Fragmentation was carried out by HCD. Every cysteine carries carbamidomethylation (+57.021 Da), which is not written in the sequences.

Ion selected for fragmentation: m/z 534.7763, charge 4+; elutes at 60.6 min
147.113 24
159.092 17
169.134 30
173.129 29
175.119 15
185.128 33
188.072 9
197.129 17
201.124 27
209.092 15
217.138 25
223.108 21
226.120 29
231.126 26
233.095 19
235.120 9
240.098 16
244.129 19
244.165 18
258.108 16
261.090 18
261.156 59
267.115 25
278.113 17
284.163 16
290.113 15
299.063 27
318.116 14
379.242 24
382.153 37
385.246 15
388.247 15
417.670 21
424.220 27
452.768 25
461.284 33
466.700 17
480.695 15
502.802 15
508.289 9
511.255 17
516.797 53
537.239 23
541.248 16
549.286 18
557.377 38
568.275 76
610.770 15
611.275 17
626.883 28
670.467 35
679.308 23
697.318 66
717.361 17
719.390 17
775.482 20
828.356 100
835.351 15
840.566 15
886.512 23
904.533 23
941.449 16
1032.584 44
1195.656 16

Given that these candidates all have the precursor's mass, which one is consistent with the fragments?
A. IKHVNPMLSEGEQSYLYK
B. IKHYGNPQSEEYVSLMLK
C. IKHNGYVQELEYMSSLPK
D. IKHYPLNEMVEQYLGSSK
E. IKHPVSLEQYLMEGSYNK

Answer: E

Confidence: firm, 99%
Explained peaks: 828.356 (y7), 568.275 (y5), 697.318 (y6), 261.156 (y2), 516.797 (b9++), 1032.584 (b9), 169.134 (internal PV-CO), 173.129 (internal SL-CO), 424.220 (y3), 201.124 (internal SL), 452.768 (b8++), 379.242 (b3), 147.113 (y1), 537.239 (internal YLME), 904.533 (b8), 679.308 (y6-H2O), 886.512 (b8-H2O), 775.482 (b7), 244.129 (y2-NH3), 233.095 (internal ME-CO), 261.090 (internal ME), 511.255 (y4), 197.129 (internal PV), 278.113 (internal YN), 258.108 (internal EQ), 240.098 (internal EQ-H2O), 941.449 (y8), 284.163 (internal PVS), 1195.656 (b10), 388.247 (b7++), 235.120 (internal HP), 508.289 (b9-NH3++)